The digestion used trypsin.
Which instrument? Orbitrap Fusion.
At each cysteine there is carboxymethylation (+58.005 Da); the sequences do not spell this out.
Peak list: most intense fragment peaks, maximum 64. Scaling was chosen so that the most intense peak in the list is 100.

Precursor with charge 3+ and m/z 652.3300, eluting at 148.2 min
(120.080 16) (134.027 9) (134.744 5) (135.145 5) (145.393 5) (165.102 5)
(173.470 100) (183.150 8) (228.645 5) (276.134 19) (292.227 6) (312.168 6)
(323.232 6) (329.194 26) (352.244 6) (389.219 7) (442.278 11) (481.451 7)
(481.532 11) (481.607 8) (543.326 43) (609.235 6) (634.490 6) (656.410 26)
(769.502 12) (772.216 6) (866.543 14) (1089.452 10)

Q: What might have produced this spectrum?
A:
1. FQIYFDNCPLLTIPGR (confidence 99%)

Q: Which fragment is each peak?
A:
- 120.08: imm F
- 165.10: y3++
- 276.13: b2+
- 312.17: y3-NH3+
- 329.19: y3+
- 389.22: b3+
- 442.28: y4+
- 543.33: y5+
- 656.41: y6+
- 769.50: y7+
- 866.54: y8+

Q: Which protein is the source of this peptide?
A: ATP-dependent RNA helicase DHX15 (DHX15, O43143), residues 300 to 315.

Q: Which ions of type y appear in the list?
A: y3, y4, y5, y6, y7 and y8.

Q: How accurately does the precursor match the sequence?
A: We calculate m/z 652.3292, so the error is +1.2 ppm.